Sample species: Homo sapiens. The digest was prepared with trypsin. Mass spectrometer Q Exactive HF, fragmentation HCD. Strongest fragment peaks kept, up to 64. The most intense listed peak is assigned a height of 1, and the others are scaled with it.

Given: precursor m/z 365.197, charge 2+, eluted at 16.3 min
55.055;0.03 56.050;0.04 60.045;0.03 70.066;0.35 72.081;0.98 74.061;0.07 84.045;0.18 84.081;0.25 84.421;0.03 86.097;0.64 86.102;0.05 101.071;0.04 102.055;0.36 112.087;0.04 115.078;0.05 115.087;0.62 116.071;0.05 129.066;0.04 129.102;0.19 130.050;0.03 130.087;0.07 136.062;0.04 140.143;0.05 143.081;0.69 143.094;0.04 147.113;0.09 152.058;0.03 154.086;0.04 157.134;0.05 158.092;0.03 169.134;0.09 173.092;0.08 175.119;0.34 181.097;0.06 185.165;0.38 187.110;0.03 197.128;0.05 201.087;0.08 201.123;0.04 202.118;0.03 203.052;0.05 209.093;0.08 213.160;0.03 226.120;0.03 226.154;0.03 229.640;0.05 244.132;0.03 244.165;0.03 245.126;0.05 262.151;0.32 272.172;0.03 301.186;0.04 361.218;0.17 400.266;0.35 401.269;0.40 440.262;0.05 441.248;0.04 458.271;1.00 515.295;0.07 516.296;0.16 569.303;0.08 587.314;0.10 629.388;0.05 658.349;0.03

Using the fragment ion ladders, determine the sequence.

Neutral precursor mass: 728.379 Da, from m/z 365.197 at charge 2+.

From the C-terminus, the y series, with water plus one proton (19.018) as its origin:
y1 175.119: +156.101 = R
y2 262.151: +87.032 = S
y3 361.218: +99.067 = V
y4 458.271: +97.053 = P
y5 587.314: +129.043 = E
y6 658.349: +71.035 = A
Intact peptide (MH+) less the final y ion: 71.04 = A

Calculated mass 728.382 Da; matched peptide AAEPVSR.

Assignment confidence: firm, 99%
Ions assigned: y1 at 175.12, y2 at 262.15, y3 at 361.22, y4 at 458.27, y4^2 at 229.64, y5 at 587.31, y6 at 658.35, b2 at 143.08, y1-17 at 158.09, y2-17 at 245.13, y4-18 at 440.26, y4-17 at 441.25, y5-18 at 569.30, a2 at 115.09, a3 at 244.13, int PV-28 at 169.13, int AE-28 at 173.09, int PV at 197.13, int AE at 201.09, Imm-S at 60.05, Imm-P at 70.07, Imm-V at 72.08, Imm-E-18 at 84.05, Imm-E at 102.06, Imm-R-17 at 112.09